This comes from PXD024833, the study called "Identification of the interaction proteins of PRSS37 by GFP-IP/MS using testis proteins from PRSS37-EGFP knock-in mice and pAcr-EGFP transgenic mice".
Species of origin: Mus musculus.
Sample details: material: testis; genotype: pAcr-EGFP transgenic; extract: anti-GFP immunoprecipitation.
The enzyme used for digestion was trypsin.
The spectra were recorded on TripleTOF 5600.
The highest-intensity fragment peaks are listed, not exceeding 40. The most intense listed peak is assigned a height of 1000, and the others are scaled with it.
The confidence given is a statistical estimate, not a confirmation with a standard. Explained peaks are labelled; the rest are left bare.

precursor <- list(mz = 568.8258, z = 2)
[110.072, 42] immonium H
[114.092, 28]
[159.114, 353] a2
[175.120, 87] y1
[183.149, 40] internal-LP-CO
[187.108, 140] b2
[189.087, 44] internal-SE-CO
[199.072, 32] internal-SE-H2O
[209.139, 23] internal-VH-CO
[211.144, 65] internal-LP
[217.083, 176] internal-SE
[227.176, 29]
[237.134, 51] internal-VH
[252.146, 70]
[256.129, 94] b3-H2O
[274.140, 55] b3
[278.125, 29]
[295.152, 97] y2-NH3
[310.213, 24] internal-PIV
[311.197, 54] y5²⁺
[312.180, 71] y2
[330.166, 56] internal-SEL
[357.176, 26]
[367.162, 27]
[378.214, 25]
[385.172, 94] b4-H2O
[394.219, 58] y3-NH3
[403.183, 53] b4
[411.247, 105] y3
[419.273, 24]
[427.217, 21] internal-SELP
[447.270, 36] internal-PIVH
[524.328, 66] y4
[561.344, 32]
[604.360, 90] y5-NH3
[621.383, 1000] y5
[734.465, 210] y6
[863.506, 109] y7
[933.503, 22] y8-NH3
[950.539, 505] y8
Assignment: SVSELPIVHR (99%)
Modifications: none
Calculated mass: 1135.6350 Da
Precursor error: +1.8 ppm
Share of listed intensity explained: 93%
Backbone bonds with an ion: 8 of 9
Neutral mass: 1135.637 Da